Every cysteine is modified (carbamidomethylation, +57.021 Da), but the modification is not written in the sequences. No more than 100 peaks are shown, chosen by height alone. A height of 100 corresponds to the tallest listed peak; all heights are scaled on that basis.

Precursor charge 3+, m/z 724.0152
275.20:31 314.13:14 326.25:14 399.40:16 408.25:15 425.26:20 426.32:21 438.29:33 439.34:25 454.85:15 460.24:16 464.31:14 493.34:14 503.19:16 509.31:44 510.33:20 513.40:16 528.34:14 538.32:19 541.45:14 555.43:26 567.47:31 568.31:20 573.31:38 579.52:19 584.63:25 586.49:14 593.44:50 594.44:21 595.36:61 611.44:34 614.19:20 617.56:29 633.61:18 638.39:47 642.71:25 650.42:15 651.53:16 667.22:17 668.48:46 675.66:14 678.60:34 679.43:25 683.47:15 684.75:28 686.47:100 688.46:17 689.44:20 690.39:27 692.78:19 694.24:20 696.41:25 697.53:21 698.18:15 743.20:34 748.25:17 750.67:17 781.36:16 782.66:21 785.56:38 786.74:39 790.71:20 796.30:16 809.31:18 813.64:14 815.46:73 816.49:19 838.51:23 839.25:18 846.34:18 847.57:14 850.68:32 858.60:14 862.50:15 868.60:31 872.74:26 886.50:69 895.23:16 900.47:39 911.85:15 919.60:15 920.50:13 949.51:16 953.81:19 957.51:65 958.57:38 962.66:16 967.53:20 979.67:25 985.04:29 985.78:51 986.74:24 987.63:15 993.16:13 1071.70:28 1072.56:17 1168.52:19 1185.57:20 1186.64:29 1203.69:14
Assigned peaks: none
Top hit: no peptide assigned
Observed mass: 2169.024 Da

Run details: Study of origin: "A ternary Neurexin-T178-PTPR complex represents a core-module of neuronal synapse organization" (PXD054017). Organisms in this study: Mus musculus and Rattus norvegicus. Multi-epitope affinity purifications with many antibodies against synaptic proteins, using solubilized mouse brain membranes, were analysed by label-free MS to map trans-synaptic protein networks; IgG and target-knockout APs serve as negative controls. Knockdown of the tetraspanin T178B in cultured neurons tested its role in the Neurexin-T178-PTPR core module. The sample: material: brain membrane fraction; treatment: affinity purification with anti-NRX1A; method: Orbitrap Elite, CID top10. The protease used was trypsin. Fragment masses are of low resolution, good to about 0.5 m/z.